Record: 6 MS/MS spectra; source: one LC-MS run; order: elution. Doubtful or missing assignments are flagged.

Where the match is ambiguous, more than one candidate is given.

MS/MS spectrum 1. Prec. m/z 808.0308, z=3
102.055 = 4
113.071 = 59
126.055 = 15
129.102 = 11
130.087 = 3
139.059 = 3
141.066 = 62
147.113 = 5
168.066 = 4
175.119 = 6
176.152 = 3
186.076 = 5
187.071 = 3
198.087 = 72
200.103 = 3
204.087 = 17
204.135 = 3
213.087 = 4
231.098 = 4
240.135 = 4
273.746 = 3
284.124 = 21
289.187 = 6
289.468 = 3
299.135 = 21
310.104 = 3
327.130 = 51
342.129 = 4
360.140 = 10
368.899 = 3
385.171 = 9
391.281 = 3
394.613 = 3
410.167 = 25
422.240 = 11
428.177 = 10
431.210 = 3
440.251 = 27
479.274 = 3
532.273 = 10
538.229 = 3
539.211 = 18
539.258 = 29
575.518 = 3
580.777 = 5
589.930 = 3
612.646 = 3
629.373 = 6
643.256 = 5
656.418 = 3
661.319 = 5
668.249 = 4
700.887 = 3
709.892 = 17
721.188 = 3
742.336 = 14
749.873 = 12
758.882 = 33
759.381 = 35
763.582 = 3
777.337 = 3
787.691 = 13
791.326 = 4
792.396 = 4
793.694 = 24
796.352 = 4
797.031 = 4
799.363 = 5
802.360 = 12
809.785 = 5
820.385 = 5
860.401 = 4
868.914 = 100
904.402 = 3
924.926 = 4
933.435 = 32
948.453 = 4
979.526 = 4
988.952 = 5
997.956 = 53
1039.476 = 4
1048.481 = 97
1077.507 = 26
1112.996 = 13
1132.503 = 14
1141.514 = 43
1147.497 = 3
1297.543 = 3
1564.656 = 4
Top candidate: [Carbamyl]-PGETEEPRPPEQQDQEGGEAAK
Conf.: very high, 99%
Modified residues: carbamylation on the N-terminus | Theoretical neutral mass: 2421.0680 Da | Bond coverage: 13 of 21 | Taxon: Homo sapiens
Annotated peaks: 102.055 [immonium E], 113.071 [a1], 129.102 [y1-H2O], 130.087 [y1-NH3], 141.066 [b1], 147.113 [y1], 187.071 [internal GE], 198.087 [b2], 213.087 [internal ET-H2O], 231.098 [internal ET], 289.187 [y3], 299.135 [a3], 327.130 [b3], 342.129 [internal ETE-H2O], 360.140 [internal ETE], 410.167 [b4-H2O], 428.177 [b4], 532.273 [y6], 539.211 [b5-H2O], 661.319 [y7], 668.249 [b6-H2O], 742.336 [y14++], 802.360 [prec-NH3+++], 820.385 [y15++], 860.401 [y16-NH3++], 868.914 [y16++], 904.402 [y9], 924.926 [y17-NH3++], 933.435 [y17++], 988.952 [y18-H2O++], 997.956 [y18++], 1039.476 [y19-H2O++], 1048.481 [y19++], 1112.996 [y20++], 1132.503 [y21-H2O++], 1141.514 [y21++]

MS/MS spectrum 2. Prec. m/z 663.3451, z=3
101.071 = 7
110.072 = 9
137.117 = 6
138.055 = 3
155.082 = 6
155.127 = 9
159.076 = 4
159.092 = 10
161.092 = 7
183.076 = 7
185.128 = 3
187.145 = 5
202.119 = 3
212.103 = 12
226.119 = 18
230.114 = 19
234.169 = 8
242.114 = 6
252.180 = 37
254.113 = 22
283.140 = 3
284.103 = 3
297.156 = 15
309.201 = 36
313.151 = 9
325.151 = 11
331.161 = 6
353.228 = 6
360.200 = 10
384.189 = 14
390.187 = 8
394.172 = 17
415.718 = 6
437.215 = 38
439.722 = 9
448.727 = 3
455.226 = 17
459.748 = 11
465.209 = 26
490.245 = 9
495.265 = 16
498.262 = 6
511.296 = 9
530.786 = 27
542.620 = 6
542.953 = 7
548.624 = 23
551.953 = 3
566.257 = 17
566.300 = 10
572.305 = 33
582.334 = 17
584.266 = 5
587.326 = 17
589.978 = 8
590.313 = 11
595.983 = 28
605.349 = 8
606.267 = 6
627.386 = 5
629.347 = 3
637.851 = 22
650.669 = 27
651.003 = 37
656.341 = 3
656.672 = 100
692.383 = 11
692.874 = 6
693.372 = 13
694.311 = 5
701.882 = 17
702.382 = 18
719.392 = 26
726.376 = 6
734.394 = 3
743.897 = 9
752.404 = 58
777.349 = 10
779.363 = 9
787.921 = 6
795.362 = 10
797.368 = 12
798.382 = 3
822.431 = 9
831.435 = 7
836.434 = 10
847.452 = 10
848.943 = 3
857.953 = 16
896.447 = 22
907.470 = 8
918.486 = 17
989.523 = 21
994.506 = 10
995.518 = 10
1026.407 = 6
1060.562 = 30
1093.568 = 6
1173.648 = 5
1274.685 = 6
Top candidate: QAAAAATQTIAASQNAAVSNK isolated at M+1
Conf.: moderate, 70%
Not ruled out: Q[Deamidated]AAAAATQTIAASQNAAVSNK (very low, 20%)
The 1 Da shift has two readings: isotope or deamidation.
Taxon: Homo sapiens
Annotated peaks for the first candidate: 101.071 [a1], 183.076 [b2-NH3], 254.113 [b3-NH3], 325.151 [b4-NH3], 331.161 [y3-NH3], 459.748 [y9++], 495.265 [y10++], 530.786 [y11++], 572.305 [y6-NH3], 587.326 [y12++], 629.347 [y13-NH3++], 637.851 [y13++], 692.874 [y14-H2O++], 693.372 [y14-NH3++], 701.882 [y14++], 702.382 [y14++ M+1], 743.897 [y15-NH3++], 752.404 [y15++], 787.921 [y16++], 831.435 [y8], 918.486 [y9], 989.523 [y10], 1060.562 [y11], 1173.648 [y12], 1274.685 [y13]

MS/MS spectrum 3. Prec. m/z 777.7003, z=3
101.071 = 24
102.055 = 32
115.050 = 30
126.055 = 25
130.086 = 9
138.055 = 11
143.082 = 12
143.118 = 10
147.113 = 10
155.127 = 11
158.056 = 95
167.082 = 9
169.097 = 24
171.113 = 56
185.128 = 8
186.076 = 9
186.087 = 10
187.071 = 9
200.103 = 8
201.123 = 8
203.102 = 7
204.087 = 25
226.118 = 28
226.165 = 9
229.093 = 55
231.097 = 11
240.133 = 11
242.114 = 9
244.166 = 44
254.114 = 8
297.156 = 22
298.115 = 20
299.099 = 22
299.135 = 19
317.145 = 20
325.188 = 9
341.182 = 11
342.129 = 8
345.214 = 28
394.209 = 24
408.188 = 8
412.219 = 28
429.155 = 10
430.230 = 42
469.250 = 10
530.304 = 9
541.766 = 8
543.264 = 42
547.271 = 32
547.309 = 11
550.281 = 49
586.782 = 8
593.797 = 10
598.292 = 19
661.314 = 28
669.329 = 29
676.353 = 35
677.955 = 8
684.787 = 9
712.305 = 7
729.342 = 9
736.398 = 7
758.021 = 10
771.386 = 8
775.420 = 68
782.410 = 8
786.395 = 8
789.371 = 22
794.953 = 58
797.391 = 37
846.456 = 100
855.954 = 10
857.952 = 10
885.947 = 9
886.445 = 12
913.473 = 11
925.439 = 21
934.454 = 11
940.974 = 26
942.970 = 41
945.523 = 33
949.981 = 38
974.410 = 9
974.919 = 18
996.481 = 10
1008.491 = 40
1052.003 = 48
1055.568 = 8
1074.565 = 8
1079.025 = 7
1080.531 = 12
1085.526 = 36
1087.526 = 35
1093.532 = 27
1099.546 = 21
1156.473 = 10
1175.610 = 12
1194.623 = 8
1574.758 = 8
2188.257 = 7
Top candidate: [Carbamyl]-NASMNTQHGTATEVAVETTTPK
Conf.: very high, 99%
Modified residues: carbamylation on the N-terminus | Theoretical neutral mass: 2330.0809 Da | Bond coverage: 16 of 21 | Taxon: Homo sapiens
Annotated peaks: 101.071 [immonium Q], 102.055 [immonium E], 130.086 [y1-NH3], 147.113 [y1], 158.056 [b1], 229.093 [b2], 244.166 [y2], 298.115 [b3-H2O], 299.099 [b3-NH3], 345.214 [y3], 429.155 [b4-H2O], 547.309 [y5], 676.353 [y6], 684.787 [b13-H2O++], 771.386 [y15++], 775.420 [y7], 846.456 [y8], 885.947 [y17++], 886.445 [y17++ M+1], 934.454 [y18-NH3++], 942.970 [y18++], 945.523 [y9], 1008.491 [y19++], 1052.003 [y20++], 1074.565 [y10], 1087.526 [y21++], 1156.473 [b11], 1175.610 [y11]

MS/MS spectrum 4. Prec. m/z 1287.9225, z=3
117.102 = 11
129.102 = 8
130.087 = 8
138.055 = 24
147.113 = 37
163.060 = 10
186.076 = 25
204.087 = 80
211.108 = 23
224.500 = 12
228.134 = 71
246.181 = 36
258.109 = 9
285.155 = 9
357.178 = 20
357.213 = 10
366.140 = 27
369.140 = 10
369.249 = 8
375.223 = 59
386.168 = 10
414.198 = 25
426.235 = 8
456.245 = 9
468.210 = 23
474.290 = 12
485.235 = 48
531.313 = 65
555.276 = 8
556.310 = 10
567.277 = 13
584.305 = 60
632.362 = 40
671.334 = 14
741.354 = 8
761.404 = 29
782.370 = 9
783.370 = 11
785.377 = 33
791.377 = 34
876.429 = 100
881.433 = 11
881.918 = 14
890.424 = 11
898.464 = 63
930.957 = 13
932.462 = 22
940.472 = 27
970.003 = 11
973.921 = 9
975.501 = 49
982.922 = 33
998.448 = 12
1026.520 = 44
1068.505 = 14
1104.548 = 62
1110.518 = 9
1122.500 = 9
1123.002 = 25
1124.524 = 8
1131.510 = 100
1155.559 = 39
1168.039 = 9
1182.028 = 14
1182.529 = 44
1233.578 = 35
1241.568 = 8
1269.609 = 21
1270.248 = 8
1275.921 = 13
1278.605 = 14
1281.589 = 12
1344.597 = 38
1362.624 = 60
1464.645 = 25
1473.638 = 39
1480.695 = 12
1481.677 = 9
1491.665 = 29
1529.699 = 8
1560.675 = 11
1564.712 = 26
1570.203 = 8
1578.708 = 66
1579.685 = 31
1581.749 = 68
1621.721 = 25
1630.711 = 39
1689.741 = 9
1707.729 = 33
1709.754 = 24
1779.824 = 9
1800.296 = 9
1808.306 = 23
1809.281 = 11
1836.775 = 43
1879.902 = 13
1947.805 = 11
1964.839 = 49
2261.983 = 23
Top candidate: VQGEAVSNIQENTQ[Deamidated]TPTVQEESEEEEVDETGVEVK
Conf.: low, 50%
Not ruled out: VQGEAVSNIQENTQTPTVQEESEEEEVDETGVEVK isolated at M+1 (low, 45%); VQGEAVSNIQEN[Deamidated]TQTPTVQEESEEEEVDETGVEVK (very low, 5%)
Taxon: Homo sapiens
Annotated peaks for the first candidate: 129.102 [y1-H2O], 130.087 [y1-NH3], 147.113 [y1], 211.108 [b2-NH3], 228.134 [b2], 246.181 [y2], 258.109 [internal QE], 285.155 [b3], 357.178 [internal VQE], 357.213 [y3-H2O], 375.223 [y3], 386.168 [internal QGEA], 414.198 [b4], 426.235 [internal PTVQ], 468.210 [b5-NH3], 474.290 [y4], 485.235 [b5], 531.313 [y5], 555.276 [internal PTVQE], 556.310 [a6], 567.277 [b6-NH3], 584.305 [b6], 632.362 [y6], 671.334 [b7], 761.404 [y7], 785.377 [b8], 876.429 [y8], 881.433 [b9-NH3], 898.464 [b9], 973.921 [y17-H2O++], 975.501 [y9], 982.922 [y17++], 1026.520 [b10], 1104.548 [y10], 1122.500 [y20-H2O++], 1123.002 [y20-NH3++], 1131.510 [y20++], 1155.559 [b11], 1182.028 [y21++], 1233.578 [y11], 1269.609 [b12], 1344.597 [y12-H2O], 1362.624 [y12], 1481.677 [b14-H2O], 1491.665 [y13], 1560.675 [y14-H2O], 1578.708 [y14], 1630.711 [y29-H2O++], 1689.741 [y15-H2O], 1707.729 [y15], 1809.281 [y33-NH3++], 1836.775 [y16], 1879.902 [b18-H2O], 1947.805 [y17-NH3], 1964.839 [y17], 2261.983 [y20]

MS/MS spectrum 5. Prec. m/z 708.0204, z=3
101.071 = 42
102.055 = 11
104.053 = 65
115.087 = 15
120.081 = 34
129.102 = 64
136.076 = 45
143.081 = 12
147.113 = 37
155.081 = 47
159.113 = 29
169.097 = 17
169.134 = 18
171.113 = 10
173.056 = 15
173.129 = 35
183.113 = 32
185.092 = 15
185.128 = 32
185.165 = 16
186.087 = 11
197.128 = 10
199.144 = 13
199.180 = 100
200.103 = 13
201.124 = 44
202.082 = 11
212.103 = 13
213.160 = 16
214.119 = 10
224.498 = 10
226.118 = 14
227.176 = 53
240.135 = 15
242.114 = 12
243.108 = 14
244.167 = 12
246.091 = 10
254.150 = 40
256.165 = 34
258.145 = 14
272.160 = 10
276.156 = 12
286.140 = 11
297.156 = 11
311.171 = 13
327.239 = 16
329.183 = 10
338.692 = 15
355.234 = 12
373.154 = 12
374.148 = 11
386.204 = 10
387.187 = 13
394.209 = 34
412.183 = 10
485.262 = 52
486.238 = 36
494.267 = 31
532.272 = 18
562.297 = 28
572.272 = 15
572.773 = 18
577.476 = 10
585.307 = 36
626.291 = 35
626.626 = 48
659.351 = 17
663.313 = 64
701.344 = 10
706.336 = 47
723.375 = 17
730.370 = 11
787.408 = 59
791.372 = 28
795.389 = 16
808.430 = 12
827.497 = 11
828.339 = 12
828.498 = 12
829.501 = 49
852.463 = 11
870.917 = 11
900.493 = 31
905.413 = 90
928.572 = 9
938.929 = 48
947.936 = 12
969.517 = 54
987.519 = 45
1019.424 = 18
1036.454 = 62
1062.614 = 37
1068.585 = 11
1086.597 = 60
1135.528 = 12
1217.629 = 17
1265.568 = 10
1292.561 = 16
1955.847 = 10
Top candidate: [Gln->pyro-Glu]-QAKPGPPQLSVMNQMQQEK
Conf.: very high, 99%
Modified residues: cyclisation to pyroglutamate on the N-terminus | Theoretical neutral mass: 2121.0347 Da | Bond coverage: 13 of 18 | Taxon: Homo sapiens
Annotated peaks: 101.071 [immonium Q], 102.055 [immonium E], 104.053 [immonium M], 129.102 [y1-H2O], 147.113 [y1], 155.081 [a2], 258.145 [y2-H2O], 276.156 [y2], 311.171 [b3], 329.183 [internal QLS], 374.148 [internal MNQ], 386.204 [y3-H2O], 387.187 [y3-NH3], 394.209 [b8++], 485.262 [b10-H2O++], 494.267 [b10++], 532.272 [y4], 562.297 [b6], 659.351 [b7], 663.313 [y5], 730.370 [b14++], 787.408 [b8], 791.372 [y6], 900.493 [b9], 905.413 [y7], 969.517 [b10-H2O], 987.519 [b10], 1019.424 [y8-NH3], 1036.454 [y8], 1068.585 [b11-H2O], 1086.597 [b11], 1135.528 [y9], 1217.629 [b12]

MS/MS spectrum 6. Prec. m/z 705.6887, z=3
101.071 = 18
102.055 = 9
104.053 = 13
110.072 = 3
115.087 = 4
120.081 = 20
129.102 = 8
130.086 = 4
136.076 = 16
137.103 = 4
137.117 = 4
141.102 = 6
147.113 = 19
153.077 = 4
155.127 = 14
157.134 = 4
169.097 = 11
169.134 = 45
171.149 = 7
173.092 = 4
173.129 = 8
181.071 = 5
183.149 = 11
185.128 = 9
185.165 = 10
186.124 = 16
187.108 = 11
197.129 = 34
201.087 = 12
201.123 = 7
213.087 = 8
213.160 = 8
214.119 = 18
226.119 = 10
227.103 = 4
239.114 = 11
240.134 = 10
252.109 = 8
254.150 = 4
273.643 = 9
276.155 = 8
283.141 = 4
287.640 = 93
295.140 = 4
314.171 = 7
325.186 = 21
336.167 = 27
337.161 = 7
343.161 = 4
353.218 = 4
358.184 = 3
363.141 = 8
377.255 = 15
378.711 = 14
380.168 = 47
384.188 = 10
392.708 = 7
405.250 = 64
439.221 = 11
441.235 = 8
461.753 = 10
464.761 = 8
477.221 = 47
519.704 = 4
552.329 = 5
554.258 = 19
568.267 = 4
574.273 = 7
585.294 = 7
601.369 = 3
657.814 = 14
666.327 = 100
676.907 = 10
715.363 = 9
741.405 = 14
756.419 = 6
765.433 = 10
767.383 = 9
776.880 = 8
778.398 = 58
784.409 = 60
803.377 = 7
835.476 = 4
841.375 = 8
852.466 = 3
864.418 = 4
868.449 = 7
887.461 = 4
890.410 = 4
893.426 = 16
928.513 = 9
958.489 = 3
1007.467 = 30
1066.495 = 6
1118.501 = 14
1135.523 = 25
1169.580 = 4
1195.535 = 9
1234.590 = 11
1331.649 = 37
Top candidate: [Carbamyl]-HAQPPPIPVQNDPELYEK
Conf.: very high, 99%
Modified residues: carbamylation on the N-terminus | Theoretical neutral mass: 2114.0433 Da | Bond coverage: 15 of 17 | Taxon: Homo sapiens
Annotated peaks: 101.071 [immonium Q], 102.055 [immonium E], 110.072 [immonium H], 129.102 [y1-H2O], 130.086 [y1-NH3], 136.076 [immonium Y], 147.113 [y1], 153.077 [a1], 169.134 [internal PV-CO], 181.071 [b1], 197.129 [internal PV], 213.087 [internal DP], 226.119 [internal QP], 227.103 [internal PE], 239.114 [b4++], 252.109 [b2], 276.155 [y2], 287.640 [b5++], 325.186 [internal PVQ], 336.167 [b6++], 363.141 [b3-NH3], 380.168 [b3], 392.708 [b7++], 405.250 [internal PPPI], 439.221 [y3], 441.235 [b8++], 477.221 [b4], 554.258 [internal PVQND], 568.267 [y9++], 574.273 [b5], 601.369 [internal PPPIPV], 657.814 [y11-NH3++], 666.327 [y11++], 756.419 [a7], 767.383 [b7-NH3], 778.398 [y6], 784.409 [b7], 868.449 [y15++], 893.426 [y7], 1007.467 [y8], 1118.501 [y9-NH3], 1135.523 [y9], 1234.590 [y10], 1331.649 [y11]

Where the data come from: Organism: Homo sapiens. Sample conditions: material: cells; strain: 143B.TK- and its rho0 derivative (mixed); method: SILAC labelling, Q Exactive; silac mix: rho0 cells versus parental 143B.TK- cells. Peptides were produced with trypsin as the protease. MS2 fragmentation method: HCD.